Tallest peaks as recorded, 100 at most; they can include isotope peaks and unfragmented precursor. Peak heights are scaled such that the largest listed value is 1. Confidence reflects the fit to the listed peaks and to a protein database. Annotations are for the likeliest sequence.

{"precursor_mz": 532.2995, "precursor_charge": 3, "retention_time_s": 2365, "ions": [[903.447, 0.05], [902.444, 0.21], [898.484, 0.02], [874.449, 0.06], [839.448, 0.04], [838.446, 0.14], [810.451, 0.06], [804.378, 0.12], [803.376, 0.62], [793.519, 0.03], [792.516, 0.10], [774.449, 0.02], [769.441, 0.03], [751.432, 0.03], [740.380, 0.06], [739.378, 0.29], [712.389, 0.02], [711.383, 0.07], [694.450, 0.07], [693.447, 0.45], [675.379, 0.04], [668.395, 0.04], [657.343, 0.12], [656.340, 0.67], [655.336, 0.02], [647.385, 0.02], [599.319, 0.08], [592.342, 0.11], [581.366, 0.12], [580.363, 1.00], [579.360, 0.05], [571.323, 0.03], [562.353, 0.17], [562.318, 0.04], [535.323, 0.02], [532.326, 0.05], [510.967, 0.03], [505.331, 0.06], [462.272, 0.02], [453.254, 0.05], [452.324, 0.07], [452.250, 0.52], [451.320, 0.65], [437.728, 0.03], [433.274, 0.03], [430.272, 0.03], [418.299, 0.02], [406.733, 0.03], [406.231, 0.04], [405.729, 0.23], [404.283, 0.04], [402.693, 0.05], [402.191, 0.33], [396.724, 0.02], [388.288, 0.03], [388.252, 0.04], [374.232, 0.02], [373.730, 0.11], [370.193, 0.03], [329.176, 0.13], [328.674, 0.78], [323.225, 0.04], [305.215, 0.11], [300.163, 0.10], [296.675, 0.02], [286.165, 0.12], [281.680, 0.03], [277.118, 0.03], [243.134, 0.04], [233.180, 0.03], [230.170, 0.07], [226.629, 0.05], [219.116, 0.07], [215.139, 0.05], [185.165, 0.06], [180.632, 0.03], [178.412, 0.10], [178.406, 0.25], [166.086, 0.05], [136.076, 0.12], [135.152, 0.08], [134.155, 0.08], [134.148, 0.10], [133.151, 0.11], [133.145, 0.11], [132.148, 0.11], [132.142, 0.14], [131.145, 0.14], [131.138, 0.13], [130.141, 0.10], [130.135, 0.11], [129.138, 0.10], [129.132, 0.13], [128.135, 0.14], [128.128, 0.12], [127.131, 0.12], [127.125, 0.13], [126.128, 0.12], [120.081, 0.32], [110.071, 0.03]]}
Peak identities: 580.36 y2, 656.34 b3, 451.32 y1, 803.38 b4, 452.25 b1, 693.45 y3, 120.08 immonium F, 739.38 b4-CH4SO, 902.44 b5, 562.35 y2-H2O, 128.14 tag reporter, 132.14 tag reporter, 131.15 tag reporter, 838.45 b5-CH4SO, 131.14 tag reporter, 129.13 tag reporter, 127.13 tag reporter, 581.37 y2 isotope, 657.34 b3 isotope, 128.13 tag reporter, 804.38 b4 isotope, 127.13 tag reporter, 126.13 tag reporter, 132.15 tag reporter, 133.15 tag reporter, 130.14 tag reporter, 592.34 b3-CH4SO, 133.15 tag reporter, 305.22 whole tag, 792.52 y4, 130.14 tag reporter, 134.15 tag reporter, 129.14 tag reporter, 134.16 tag reporter, 599.32 b2, 135.15 tag reporter, 452.32 y1 isotope, 694.45 y3 isotope, 874.45 a5, 740.38 b4-CH4SO isotope, 903.45 b5 isotope, 215.14 int(LE-CO), 453.25 b1 isotope, 388.25 y4-NH3 2+, 243.13 int(LE), 839.45 b5-CH4SO isotope, 281.68 y2-H2O 2+, 571.32 a2, 510.97 precursor-CH4SO 3+, 793.52 y4 isotope, 535.32 b2-CH4SO
Leading candidate: (+304.21)-M(+15.99)FGM(+15.99)VLEK(+304.21) (firm)
Modifications: a TMTpro tag on the N-terminus, oxidation on M1, oxidation on M4 and a TMTpro tag on K8
Elemental formula: C59[13C]14H121N11[15N]4O19S2
Calculated mass: 1593.8756 Da
Precursor error: +0.7 ppm
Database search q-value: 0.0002
Protein match: Exportin-2 (CSE1L, P55060)
Location: 817-824
Stretches of unproven order: none

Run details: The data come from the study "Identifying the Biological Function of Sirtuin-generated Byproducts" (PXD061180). Sample source (organism): Homo sapiens. Digestion: trypsin. The mass spectrometer used was Orbitrap Fusion Lumos, with HCD as the fragmentation method.